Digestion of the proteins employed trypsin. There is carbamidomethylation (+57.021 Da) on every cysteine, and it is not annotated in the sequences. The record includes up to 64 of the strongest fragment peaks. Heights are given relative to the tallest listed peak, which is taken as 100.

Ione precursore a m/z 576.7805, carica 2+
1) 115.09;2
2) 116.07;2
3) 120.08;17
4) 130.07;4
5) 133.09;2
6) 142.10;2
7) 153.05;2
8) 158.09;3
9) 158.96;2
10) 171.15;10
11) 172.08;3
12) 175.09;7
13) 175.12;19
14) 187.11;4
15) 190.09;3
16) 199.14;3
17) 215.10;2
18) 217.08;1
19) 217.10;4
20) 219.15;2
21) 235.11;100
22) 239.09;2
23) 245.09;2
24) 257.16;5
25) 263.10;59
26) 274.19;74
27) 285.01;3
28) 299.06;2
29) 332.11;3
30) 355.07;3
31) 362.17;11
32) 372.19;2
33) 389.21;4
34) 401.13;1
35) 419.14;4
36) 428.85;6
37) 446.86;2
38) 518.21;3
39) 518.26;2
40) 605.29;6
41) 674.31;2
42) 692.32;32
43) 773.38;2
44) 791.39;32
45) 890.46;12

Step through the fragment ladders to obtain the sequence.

The precursor is at m/z 576.7805, its charge is 2+, and its neutral mass is 1151.546 Da.

Reading from the C-terminal end, the y series starts at water plus a proton (19.018):
y1 175.12: +156.10 = R
y2 274.19: +99.07 = V
y3 389.21: +115.02 = D
y4 518.26: +129.05 = a mass that would fit E
y5 605.29: +87.03 = S
y6 692.32: +87.03 = S
y7 791.39: +99.07 = V
y8 890.46: +99.07 = V
Whole peptide (MH+) minus the last y ion: 262.09 = a gap, perhaps D + F, or M + M

Beginning at a proton (1.007), read the b ions from the N-terminus:
b2 263.10: +262.09 = a gap, perhaps D + F, or M + M
b3 362.17: +99.07 = V

These singly charged ions give only part of the sequence: [262.09 Da]VVSS[129.05 Da]DVR.

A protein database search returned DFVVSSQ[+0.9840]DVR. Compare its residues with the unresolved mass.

The gap of 262.09 is DF, calculated 262.095.
The gap of 129.05 is Q[+0.9840], calculated 129.043.
The whole peptide comes to 1151.546 Da, against 1151.546 measured.

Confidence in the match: high
Fragment ions:
235.11 a2
274.19 y2
263.10 b2
791.39 y7
692.32 y6
175.12 y1
120.08 imm. F
890.46 y8
362.17 b3
171.15 VV-CO internal
605.29 y5
257.16 y2-NH3
419.14 SSQ[+0.9840]D internal
187.11 VS internal
389.21 y3
199.14 VV internal
158.09 y1-NH3
332.11 SQ[+0.9840]D internal
773.38 y7-H2O
674.31 y6-H2O
372.19 y3-NH3
215.10 DV internal
245.09 b2-H2O
518.26 y4
217.08 SQ[+0.9840] internal